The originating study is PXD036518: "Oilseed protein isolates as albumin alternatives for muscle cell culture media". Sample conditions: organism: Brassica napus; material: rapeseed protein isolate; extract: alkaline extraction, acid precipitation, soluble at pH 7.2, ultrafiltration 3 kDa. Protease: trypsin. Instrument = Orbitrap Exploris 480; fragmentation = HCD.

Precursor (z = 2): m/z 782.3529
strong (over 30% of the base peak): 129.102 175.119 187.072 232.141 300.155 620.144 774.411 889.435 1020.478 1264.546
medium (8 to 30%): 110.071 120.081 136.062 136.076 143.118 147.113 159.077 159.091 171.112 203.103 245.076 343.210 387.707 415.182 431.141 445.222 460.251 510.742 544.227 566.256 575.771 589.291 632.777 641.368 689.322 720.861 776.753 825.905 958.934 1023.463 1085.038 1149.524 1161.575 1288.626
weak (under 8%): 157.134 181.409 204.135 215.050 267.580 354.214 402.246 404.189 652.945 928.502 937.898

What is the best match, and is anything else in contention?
{"DAIDEMN(deam)GKELDGR": "99%"}

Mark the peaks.
175.119 y1
232.141 y2
460.251 y4
589.291 y5
774.411 y7
387.707 y7^2
889.435 y8
445.222 y8^2
1020.478 y9
510.742 y9^2
1149.524 y10
1264.546 y11
632.777 y11^2
689.322 y12^2
187.072 b2
300.155 b3
415.182 b4
544.227 b5
566.256 y10-H2O^2
159.077 a2
245.076 int(DE)

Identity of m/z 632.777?
At m/z 632.777 the ion is y11^2, which denotes the last 11 residues (DEMNGKELDGR), charge 2+.

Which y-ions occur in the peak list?
y1, y2, y4, y5, y7, y8, y9, y10, y11 and y12.

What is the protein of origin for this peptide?
Glycine-rich RNA-binding protein 10 (GRP10, Q05966, Brassica napus), residues 62 to 75 (shared; other genes: 4).

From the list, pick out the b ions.
b2, b3, b4 and b5.